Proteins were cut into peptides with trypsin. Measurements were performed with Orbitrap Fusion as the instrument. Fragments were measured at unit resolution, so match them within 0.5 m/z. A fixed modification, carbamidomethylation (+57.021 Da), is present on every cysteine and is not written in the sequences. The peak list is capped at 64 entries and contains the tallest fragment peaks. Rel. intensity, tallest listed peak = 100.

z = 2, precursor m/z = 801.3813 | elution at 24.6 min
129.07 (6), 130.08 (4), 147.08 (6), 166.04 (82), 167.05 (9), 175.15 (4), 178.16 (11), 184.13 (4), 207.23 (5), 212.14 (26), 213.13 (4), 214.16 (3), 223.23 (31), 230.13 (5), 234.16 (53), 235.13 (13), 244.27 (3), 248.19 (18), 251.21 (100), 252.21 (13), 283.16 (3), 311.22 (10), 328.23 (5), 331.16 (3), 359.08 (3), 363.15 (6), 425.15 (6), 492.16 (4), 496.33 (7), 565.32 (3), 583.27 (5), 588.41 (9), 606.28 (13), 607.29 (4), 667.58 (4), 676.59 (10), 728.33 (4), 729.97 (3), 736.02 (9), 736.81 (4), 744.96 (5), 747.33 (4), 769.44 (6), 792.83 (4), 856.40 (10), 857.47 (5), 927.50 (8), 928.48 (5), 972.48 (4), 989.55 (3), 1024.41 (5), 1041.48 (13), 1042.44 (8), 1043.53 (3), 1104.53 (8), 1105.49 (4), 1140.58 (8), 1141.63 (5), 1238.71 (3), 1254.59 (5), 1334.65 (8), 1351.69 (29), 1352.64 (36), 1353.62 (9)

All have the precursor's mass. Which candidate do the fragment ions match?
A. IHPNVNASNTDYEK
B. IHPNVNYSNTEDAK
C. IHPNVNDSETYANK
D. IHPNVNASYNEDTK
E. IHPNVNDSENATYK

IHPNVNASYNEDTK, option D. Matched fragment ions of the b and y series: 12 for A, 10 for B, 10 for C, 16 for D and 10 for E.

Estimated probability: 0.99
Interpreted peaks: y1-H2O at 129.07; y1 at 147.08; a2 at 223.23; y2-H2O at 230.13; y2 at 248.19; b2 at 251.21; y3 at 363.15; y4 at 492.16; y5 at 606.28; y5 isotope at 607.29; y12^2+ at 676.59; y13-H2O^2+ at 736.02; y13^2+ at 744.96; y6 at 769.44; y7 at 856.40; y7 isotope at 857.47; y8 at 927.50; y8 isotope at 928.48; y9-NH3 at 1024.41; y9 at 1041.48; y9 isotope at 1042.44; y10 at 1140.58; y10 isotope at 1141.63; y11 at 1254.59; y12-NH3 at 1334.65; y12 at 1351.69